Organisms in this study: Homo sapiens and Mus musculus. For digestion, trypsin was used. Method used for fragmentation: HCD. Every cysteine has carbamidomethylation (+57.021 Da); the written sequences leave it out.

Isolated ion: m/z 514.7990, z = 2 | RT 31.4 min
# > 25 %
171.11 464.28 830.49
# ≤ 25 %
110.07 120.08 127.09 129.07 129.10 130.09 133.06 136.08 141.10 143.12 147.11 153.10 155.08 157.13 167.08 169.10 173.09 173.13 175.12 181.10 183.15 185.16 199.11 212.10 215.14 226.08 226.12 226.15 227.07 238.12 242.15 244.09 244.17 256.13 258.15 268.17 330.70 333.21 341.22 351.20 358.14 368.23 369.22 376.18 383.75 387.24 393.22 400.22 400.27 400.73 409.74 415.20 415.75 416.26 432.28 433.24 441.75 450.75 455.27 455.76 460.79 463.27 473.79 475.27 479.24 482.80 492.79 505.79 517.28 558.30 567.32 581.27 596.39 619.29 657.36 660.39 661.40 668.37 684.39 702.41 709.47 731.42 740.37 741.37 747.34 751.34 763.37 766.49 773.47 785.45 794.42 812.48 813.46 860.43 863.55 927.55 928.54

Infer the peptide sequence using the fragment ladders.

A precursor at m/z 514.7990 with charge 2+ means a neutral mass of 1027.583 Da.

y ladder from the C-terminus, baseline water + proton = 19.018:
y1 147.11: +128.09 = K
y2 244.17: +97.06 = P
y? 660.39: +416.22 = an unread stretch
y? 773.47: +113.08 = L/I
y? 830.49: +57.02 = G
y? 927.55: +97.06 = P
Remaining mass between the last y ion and MH+: 101.04 = T

The b ions, taken from the N-terminus, build up from a proton (1.007):
b2 199.11: +198.10 = possibly P + T (order not shown)
b3 256.13: +57.02 = G
b4 369.22: +113.09 = L/I

Combined: TPGL{416.22}PK. These steps give only the mass of each gap. Leu and Ile weigh the same, so both are written L.

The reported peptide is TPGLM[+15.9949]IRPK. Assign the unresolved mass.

The gap of 416.22 is M[+15.9949]IR, calculated 416.221.
The whole peptide comes to 1027.585 Da, against 1027.583 measured.

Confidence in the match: confident, 99%
Assignments:
  127.09 internal PG-CO
  129.10 y1-H2O
  130.09 y1-NH3
  147.11 y1
  155.08 internal PG
  171.11 a2
  181.10 b2-H2O
  199.11 b2
  238.12 b3-H2O
  244.17 y2
  256.13 b3
  268.17 internal PGL
  330.70 y5^2
  341.22 a4
  351.20 b4-H2O
  369.22 b4
  383.75 y7-CH4SO^2
  387.24 y6^2
  393.22 b7^2
  415.20 internal PGLM[+15.9949]
  415.75 y7^2
  432.28 y8-CH4SO^2
  433.24 b8-NH3^2
  441.75 b8^2
  455.76 y8-NH3^2
  464.28 y8^2
  482.80 prec-CH4SO^2
  505.79 prec-H2O^2
  596.39 y5-CH4SO
  660.39 y5
  684.39 internal PGLM[+15.9949]IR
  709.47 y6-CH4SO
  766.49 y7-CH4SO
  773.47 y6
  813.46 y7-NH3
  830.49 y7
  863.55 y8-CH4SO
  927.55 y8